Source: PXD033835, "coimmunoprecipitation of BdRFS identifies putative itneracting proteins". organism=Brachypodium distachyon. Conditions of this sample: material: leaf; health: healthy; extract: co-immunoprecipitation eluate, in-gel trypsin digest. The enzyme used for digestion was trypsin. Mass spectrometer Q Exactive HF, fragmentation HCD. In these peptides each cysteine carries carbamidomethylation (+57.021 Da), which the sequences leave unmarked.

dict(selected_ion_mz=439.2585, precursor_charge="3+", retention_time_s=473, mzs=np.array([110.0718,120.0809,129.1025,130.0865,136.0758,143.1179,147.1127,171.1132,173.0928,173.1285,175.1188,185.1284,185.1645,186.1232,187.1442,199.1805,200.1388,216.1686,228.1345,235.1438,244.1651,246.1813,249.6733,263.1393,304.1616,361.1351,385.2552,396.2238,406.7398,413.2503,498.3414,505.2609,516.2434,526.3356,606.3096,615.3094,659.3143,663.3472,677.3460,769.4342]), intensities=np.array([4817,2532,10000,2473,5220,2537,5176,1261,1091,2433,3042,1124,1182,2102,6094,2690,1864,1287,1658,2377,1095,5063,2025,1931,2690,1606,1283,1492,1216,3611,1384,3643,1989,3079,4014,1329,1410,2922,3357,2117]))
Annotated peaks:
147.1127	y1
246.1813	y2
505.2609	y5
606.3096	y6
677.3460	y7
186.1232	b2
413.2503	b4
526.3356	b5
129.1025	y1-H2O
130.0865	y1-NH3
396.2238	b4-NH3
385.2552	a4
498.3414	a5
361.1351	int. TGSD
Ranked matches:
1. GKNIIIATGSDVK (prob. 99%)
Modifications: none; Cleavages seen: 8 of 12; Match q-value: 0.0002; Organism: Brachypodium distachyon